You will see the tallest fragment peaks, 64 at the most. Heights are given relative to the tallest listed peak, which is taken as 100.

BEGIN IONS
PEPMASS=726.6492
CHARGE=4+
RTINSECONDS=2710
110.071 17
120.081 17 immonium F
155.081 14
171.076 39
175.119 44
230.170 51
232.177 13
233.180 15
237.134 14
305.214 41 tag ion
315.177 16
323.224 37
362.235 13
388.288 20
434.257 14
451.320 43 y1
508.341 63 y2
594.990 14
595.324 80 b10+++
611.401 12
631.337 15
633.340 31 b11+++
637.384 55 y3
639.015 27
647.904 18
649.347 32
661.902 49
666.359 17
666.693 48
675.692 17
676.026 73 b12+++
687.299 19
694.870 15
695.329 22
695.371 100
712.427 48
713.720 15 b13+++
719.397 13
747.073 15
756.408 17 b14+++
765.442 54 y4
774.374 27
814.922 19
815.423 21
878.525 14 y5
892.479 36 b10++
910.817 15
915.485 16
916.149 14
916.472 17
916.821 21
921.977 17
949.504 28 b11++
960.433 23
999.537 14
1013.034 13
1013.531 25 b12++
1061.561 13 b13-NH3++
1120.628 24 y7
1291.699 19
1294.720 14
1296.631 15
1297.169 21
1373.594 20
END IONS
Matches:
1. (+304.21)-SK(+304.21)ENPRNFSDNQLQEGK(+304.21) | very likely
Molecular formula: C106[13C]21H206N30[15N]6O40; Precursor error: -1.4 ppm; Explained intensity: 37%; Backbone bonds with an ion: 7 of 16; Protein: Transgelin-2 (TAGLN2, P37802); Protein's organism: Homo sapiens; Observed mass: 2902.568 Da; Residues the ladder does not order: S1-D10

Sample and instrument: organism=Homo sapiens. Proteolysis was carried out with trypsin. Instrument: Orbitrap Exploris 480; fragmentation: HCD.